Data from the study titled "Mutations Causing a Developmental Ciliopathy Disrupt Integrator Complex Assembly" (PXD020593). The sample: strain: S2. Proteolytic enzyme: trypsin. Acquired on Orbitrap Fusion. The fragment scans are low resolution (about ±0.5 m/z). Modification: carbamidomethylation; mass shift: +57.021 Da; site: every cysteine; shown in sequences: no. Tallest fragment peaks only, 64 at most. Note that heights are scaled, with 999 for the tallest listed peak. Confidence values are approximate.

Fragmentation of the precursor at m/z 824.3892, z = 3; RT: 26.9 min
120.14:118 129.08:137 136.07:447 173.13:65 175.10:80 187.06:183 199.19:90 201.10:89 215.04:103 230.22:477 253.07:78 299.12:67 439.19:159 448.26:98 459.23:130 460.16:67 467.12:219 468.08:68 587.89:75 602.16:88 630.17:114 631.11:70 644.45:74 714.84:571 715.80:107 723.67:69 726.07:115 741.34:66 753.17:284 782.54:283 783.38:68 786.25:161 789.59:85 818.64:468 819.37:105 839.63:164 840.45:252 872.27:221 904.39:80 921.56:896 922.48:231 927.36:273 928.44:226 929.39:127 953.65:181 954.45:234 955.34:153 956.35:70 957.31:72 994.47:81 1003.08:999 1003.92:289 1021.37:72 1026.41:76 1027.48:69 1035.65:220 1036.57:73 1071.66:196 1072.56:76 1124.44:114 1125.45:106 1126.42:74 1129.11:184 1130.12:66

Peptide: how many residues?
It contains 21 residues.

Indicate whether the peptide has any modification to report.
No, none to report.

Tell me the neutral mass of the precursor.
It is 2470.146 Da, since (m/z − 1.00728) × 3 gives that value.

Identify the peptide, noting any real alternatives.
DVDHYYDLYLSLQNSADAGRR - 99%

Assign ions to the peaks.
1003.08 y17^2
921.56 y16^2
714.84 y18^3
230.22 y4^2
818.64 parent-H2O^3
136.07 imm Y
753.17 y19^3
782.54 y14^2
467.12 b4
1071.66 y18^2
1129.11 y19^2
187.06 a2
786.25 y20^3
439.19 a4
459.23 y4
726.07 y13^2
630.17 b5
215.04 b2
602.16 a5
175.10 y1
587.89 y11^2
644.45 y12^2
1021.37 b8
468.08 b4 M+1

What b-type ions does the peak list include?
b2, b4, b5 and b8.

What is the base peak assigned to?
What appears at m/z 1003.08 is y17^2, namely the last 17 residues (YYDLYLSLQNSADAGRR), charge 2+.

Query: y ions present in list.
y1, y4, y11, y12, y13, y14, y16, y17, y18, y19 and y20.

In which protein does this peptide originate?
Inhibitor of growth protein (Dmel\CG7379, Q9VEF5, Drosophila melanogaster), residues 52 to 72.